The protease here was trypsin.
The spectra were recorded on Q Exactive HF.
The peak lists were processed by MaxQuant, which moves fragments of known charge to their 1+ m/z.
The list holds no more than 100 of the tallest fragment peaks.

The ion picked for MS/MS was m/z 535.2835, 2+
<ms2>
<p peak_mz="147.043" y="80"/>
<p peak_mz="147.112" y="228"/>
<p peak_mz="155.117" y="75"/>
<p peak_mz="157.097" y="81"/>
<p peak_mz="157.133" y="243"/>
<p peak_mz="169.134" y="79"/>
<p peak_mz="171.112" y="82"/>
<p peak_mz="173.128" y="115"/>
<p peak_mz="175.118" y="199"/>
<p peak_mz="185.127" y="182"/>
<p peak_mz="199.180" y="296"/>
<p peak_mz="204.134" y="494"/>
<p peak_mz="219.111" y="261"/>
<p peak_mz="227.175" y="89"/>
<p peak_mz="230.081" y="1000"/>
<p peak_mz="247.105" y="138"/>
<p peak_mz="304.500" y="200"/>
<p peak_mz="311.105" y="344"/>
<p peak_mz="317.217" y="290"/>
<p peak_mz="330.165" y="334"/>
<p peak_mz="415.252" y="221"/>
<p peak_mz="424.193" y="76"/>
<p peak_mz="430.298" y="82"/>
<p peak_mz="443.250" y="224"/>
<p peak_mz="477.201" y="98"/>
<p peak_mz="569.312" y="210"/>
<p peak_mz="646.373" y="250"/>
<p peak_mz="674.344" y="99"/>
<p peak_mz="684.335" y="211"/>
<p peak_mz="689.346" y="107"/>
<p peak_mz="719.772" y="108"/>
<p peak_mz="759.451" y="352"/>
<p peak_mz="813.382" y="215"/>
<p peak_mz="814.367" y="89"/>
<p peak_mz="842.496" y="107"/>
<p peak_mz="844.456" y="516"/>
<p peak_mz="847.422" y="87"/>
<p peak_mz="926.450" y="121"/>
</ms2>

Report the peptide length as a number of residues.
The peptide has 9 residues.

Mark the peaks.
{"147.112": "y1", "204.134": "y2", "317.217": "y3", "430.298": "y4", "646.373": "y6", "759.451": "y7", "311.105": "b2", "424.193": "b3", "842.496": "y8-CH4SO", "247.105": "b2-CH4SO", "689.346": "b6-CH4SO", "330.165": "internal-ITD", "443.250": "internal-ITDI", "477.201": "internal-M(+15.99)ITD"}

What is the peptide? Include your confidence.
YM(+15.99)ITDIIGK
Assignment confidence: very high, 99%

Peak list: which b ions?
b2 and b3.

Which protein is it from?
Acetyl-CoA carboxylase 2 (ACACB, O00763), residues 1891 to 1899.

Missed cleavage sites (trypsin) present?
None present.